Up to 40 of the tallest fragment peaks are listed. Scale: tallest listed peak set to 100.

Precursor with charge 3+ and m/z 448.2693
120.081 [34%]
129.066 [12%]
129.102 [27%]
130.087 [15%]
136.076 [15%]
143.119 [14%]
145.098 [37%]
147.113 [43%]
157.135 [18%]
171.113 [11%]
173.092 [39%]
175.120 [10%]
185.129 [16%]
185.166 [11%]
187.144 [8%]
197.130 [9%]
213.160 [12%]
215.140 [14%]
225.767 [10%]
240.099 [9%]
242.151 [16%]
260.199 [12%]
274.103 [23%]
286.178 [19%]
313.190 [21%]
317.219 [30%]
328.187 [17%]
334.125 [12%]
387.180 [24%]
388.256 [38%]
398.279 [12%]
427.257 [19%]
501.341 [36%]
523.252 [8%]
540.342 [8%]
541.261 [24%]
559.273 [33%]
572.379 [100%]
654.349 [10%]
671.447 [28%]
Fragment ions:
147.113: y1
260.199: y2
317.219: y3
388.256: y4
501.341: y5
572.379: y6
671.447: y7
173.092: b2
286.178: b3
559.273: b6
129.102: y1-H2O
130.087: y1-NH3
541.261: b6-H2O
654.349: b7-H2O
145.098: a2
129.066: internal AG
143.119: internal VA-CO
157.135: internal AL-CO
171.113: internal VA
185.129: internal AL
185.166: internal IV-CO
187.144: internal LT-CO
197.130: internal LT-H2O
213.160: internal IV
215.140: internal LT
242.151: internal LAG
274.103: internal TGD
313.190: internal ALAG
328.187: internal DIV
Proposed peptide: TALTGDIVALAGLK [0.99]
Formula: C60H107N15O19 | Monoisotopic mass: 1341.7868 Da | Error: -0.5 ppm | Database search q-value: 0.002 | Residues whose order the peaks leave open: T1-A2, T4-D6

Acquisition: The enzyme used for digestion was trypsin. The fragmentation method was HCD.